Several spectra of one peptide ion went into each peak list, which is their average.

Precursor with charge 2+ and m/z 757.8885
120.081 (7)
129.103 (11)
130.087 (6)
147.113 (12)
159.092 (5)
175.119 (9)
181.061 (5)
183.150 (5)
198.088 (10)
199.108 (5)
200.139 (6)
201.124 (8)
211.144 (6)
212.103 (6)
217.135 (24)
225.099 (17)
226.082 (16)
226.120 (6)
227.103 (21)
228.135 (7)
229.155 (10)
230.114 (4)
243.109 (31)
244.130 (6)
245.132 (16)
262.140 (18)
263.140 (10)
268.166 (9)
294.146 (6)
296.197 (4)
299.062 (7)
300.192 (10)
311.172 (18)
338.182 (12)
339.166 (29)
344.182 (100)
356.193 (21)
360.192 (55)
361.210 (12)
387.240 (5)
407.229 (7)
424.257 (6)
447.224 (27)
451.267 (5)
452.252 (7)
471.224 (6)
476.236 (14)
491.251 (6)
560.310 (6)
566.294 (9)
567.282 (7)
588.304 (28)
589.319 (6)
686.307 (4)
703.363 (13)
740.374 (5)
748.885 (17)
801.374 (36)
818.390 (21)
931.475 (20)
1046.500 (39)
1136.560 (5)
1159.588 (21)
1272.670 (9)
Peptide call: QNLLDIDNLDVDK
Confidence: 0.99
Not ruled out: none in contention
Mods: none
Peak identities: y1-H2O (129.103), y1-NH3 (130.087), y1 (147.113), internal NL-CO (200.139), b2-H2O (225.099), b2-NH3 (226.082), internal NL (228.135), b2 (243.109), y2-H2O (244.130), y2 (262.140), b3-H2O (338.182), b3-NH3 (339.166), y3-NH3 (344.182), b3 (356.193), y3 (361.210), b4-H2O (451.267), b4-NH3 (452.252), y4 (476.236), b5-H2O (566.294), b5-NH3 (567.282), y5 (589.319), y6 (703.363), parent-H2O(2+) (748.885), y7 (818.390), y8 (931.475), y9 (1046.500), b10-H2O (1136.560), y10 (1159.588), y11 (1272.670)

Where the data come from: The sample comes from Escherichia coli. The peptide ions were fragmented by HCD.